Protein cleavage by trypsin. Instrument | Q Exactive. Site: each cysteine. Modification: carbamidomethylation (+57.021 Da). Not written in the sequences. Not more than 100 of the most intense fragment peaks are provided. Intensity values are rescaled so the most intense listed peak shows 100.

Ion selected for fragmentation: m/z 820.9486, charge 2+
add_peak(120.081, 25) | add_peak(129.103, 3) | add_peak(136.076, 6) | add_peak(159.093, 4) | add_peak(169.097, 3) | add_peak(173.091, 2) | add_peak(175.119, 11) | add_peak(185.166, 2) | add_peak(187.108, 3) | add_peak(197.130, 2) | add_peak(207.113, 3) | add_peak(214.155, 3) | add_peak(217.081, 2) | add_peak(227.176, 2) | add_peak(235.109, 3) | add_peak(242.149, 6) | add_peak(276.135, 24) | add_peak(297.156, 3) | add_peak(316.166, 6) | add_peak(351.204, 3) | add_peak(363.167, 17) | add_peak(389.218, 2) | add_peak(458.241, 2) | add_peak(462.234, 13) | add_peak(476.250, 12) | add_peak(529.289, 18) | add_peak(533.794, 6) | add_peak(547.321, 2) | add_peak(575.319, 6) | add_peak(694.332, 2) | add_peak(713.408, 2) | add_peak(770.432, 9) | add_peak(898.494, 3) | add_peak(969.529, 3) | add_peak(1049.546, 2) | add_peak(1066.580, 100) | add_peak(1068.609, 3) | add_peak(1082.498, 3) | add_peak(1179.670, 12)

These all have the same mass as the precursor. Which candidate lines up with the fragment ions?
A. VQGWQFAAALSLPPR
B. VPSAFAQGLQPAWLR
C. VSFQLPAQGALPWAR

C.

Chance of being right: 99%
Labelled peaks: 120.08 is imm(F), 159.09 is imm(W), 169.10 is b2-H2O, 175.12 is y1, 187.11 is b2, 207.11 is SF-CO internal, 214.16 is QL-CO internal, 235.11 is SF internal, 242.15 is QL internal, 276.14 is FQ internal, 297.16 is PAQ internal, 316.17 is b3-H2O, 363.17 is SFQ internal, 389.22 is FQL internal, 462.23 is b4, 476.25 is SFQL internal, 529.29 is y4, 533.79 is y10++, 547.32 is a5, 575.32 is b5, 713.41 is y6, 770.43 is y7, 898.49 is y8, 969.53 is y9, 1049.55 is y10-NH3, 1066.58 is y10, 1179.67 is y11